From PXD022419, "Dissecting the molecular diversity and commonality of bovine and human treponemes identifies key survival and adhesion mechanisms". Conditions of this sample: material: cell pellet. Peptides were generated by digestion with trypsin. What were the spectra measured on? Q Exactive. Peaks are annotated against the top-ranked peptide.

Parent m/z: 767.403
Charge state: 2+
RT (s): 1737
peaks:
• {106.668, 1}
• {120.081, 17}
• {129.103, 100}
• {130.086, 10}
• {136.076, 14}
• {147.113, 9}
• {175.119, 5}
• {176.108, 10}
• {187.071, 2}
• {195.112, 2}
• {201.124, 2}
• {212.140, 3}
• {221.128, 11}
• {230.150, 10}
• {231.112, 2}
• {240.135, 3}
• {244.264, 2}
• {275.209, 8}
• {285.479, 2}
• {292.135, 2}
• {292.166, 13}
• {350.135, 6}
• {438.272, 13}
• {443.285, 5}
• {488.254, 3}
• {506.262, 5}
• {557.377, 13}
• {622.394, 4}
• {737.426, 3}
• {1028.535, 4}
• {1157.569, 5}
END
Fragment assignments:
m/z 120.08: imm(F)
m/z 129.10: y(1)-H2O
m/z 130.09: y(1)-NH3
m/z 136.08: imm(Y)
m/z 147.11: y(1)
m/z 221.13: a(2)
m/z 231.11: b(2)-H2O
m/z 275.21: y(2)
m/z 350.14: YDA internal
m/z 438.27: y(3)
m/z 488.25: b(4)-H2O
m/z 506.26: b(4)
m/z 622.39: y(5)
m/z 737.43: y(6)
m/z 1028.54: y(8)
Candidate sequences:
  FTKEQYDAIYKK [0.99]
Modified residues: none
Molecular formula: C72H108N16O21
Theoretical neutral mass: 1532.7875 Da
Explained intensity: 73%
Cleavages seen: 6 of 11
Protein: BMP family ABC transporter substrate-binding protein (FUT82_12460, A0AAE6M7N3)
Residues: 332-343